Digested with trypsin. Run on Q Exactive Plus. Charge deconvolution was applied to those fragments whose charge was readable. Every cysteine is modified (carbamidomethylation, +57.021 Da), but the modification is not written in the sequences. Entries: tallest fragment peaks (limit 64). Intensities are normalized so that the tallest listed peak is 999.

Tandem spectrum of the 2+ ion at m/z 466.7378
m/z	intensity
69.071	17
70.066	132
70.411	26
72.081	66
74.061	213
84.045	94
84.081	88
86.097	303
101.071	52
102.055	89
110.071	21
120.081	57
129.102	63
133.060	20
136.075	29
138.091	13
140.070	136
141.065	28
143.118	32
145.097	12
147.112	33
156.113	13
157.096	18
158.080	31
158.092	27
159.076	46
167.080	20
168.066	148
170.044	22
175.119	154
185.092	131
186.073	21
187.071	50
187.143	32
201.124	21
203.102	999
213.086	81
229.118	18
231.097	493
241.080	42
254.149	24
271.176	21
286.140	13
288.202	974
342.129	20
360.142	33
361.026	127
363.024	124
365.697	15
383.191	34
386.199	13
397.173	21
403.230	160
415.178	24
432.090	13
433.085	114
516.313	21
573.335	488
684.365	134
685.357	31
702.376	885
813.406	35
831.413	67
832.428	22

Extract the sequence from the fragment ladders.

The precursor, m/z 466.7378 with charge state 2+, has neutral mass 931.461 Da.

In the y series, reading runs from the C-terminus and begins at water plus a proton (19.018):
y1 175.119: +156.101 = R
y2 288.202: +113.083 = L/I
y3 403.230: +115.028 = D
y4 516.313: +113.083 = L/I
y5 573.335: +57.022 = G
y6 702.376: +129.041 = E
y7 831.413: +129.037 = E
Taking the last y ion from MH+ leaves 101.06 = T

The b series goes from the N-terminus, and its starting value is a proton (1.007):
b2 231.097: +230.090 = possibly E + T, or M + V
b3 360.142: +129.045 = E

TEEGIDLR is the matched peptide, and its calculated mass is 931.461 Da. The ladders do not distinguish L from I.

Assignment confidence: 99%
Fragment assignments: a2 at 203.102, y2 at 288.202, y6 at 702.376, b2 at 231.097, y5 at 573.335, L/I immonium at 86.097, a1 at 74.061, y3 at 403.230, y1 at 175.119, y6-18 at 684.365, E-18 immonium at 84.045, E immonium at 102.055, b2-18 at 213.086, y7 at 831.413, int(EG) at 187.071, int(EG-28) at 159.076, y7-18 at 813.406, b3 at 360.142, y6-17 at 685.357, y1-17 at 158.092, int(ID-28) at 201.124, y2-17 at 271.176, y4 at 516.313, b3-18 at 342.129, int(ID) at 229.118, y3-17 at 386.199, int(GID) at 286.140